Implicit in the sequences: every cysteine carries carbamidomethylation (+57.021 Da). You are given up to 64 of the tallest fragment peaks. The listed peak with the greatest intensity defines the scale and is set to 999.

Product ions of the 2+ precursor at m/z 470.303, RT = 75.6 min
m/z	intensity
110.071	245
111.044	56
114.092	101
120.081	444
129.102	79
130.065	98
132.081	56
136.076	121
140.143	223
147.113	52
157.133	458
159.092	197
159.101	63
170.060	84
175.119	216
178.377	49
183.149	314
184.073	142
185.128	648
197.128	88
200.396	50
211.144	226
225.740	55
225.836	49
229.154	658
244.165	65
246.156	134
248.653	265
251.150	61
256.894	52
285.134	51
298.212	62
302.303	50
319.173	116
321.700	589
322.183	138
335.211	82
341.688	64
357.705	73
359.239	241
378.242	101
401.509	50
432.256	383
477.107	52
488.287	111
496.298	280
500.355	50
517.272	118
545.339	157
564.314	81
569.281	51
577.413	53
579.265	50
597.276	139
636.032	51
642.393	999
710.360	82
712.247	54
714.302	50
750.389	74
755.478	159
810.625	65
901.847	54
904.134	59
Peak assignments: {"175.119": "y1 +R", "319.173": "y3 +SG", "432.256": "y4 +I", "545.339": "y5 +I", "642.393": "y6 +P", "321.700": "y6²⁺", "755.478": "y7 +L", "378.242": "y7²⁺", "185.128": "b2 +AI", "298.212": "b3 +L", "157.133": "a2"}
Suggested sequence: AILPIISGR, probability 99%
Formula: C43H78N12O11
Monoisotopic mass: 938.5913 Da
Bonds covered: 6 of 8
Species: Phaffia rhodozyma
Order not fixed by the main ion series: A1-I2, S7-G8

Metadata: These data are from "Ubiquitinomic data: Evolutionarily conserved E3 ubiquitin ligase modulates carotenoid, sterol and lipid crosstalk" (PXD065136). This one is from Phaffia rhodozyma. Recorded for this sample: strain: CBS 6938; material: cells; time: 12 h culture; extract: K-ε-GG ubiquitin remnant peptide enrichment. Cleaved with trypsin. Fragmentation by HCD; spectra measured on Q Exactive HF-X.